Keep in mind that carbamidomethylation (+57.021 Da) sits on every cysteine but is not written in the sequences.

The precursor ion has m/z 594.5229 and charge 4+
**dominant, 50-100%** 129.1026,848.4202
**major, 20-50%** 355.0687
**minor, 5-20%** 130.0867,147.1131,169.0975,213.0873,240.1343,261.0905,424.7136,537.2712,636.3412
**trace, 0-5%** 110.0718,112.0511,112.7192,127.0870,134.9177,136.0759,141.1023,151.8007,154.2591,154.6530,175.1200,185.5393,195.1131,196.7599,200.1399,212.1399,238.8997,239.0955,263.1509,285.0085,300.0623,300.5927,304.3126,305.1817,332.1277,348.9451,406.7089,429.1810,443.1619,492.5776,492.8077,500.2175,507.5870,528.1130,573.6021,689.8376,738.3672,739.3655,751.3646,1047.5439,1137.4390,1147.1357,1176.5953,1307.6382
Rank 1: KTS(ph)MDEKPAMEAKPDVTMGTK
P(correct): 65%
Other contenders: KT(ph)SMDEKPAMEAKPDVTMGTK (30%)
Localization is not certain.
Protein's organism: Exaiptasia diaphana
Neutral mass: 2374.062 Da
Peak annotations (first sequence): 147.11 [y1], 305.18 [y3], 537.27 [y5], 636.34 [y6], 751.36 [y7], 848.42 [y8], 424.71 [y8^2+], 1047.54 [y10], 1176.60 [y11], 1307.64 [y12], 689.84 [y13^2+], 738.37 [y14^2+], 492.58 [y14^3+], 129.10 [y1-18], 130.09 [y1-17], 212.14 [b2-18], 332.13 [int. AME], 429.18 [int. PAME], 500.22 [int. PAMEA]

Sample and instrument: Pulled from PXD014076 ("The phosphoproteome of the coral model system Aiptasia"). The biological material was derived from Exaiptasia diaphana. The peptides result from digestion with trypsin. Fragment m/z values are singly charged equivalents where a charge could be assigned, and as recorded otherwise.